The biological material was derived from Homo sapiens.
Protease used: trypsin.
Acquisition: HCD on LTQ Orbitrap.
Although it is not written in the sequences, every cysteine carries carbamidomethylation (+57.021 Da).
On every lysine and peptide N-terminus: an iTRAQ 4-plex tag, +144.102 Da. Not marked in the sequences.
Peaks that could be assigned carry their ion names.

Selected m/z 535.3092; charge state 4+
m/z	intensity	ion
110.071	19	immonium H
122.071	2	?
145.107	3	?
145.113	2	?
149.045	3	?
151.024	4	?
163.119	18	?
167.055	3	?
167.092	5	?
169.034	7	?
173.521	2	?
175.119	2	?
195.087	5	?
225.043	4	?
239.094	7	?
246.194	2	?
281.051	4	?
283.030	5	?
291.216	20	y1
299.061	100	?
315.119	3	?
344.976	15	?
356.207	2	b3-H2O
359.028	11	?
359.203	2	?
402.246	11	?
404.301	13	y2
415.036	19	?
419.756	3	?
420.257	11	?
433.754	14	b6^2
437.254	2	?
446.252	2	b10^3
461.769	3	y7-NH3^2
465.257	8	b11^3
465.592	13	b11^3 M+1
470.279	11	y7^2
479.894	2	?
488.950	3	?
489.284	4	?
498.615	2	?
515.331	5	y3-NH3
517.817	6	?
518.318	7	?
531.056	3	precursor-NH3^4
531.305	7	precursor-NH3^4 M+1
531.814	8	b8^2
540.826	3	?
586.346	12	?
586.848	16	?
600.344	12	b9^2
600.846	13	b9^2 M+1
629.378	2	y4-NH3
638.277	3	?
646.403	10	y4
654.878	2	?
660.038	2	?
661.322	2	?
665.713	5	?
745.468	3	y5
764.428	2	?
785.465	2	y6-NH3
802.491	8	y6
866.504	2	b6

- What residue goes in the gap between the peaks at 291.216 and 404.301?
  The residue matching the gap of 113.085 is leucine or isoleucine (L/I), residue mass 113.084.

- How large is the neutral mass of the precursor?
  A neutral mass of 2137.208 Da follows from (m/z − 1.00728) × 4.

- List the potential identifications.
  GATYGKPVHHGVNQLK 99%

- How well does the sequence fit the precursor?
  The expected m/z is 535.3103, making the error -2.1 ppm.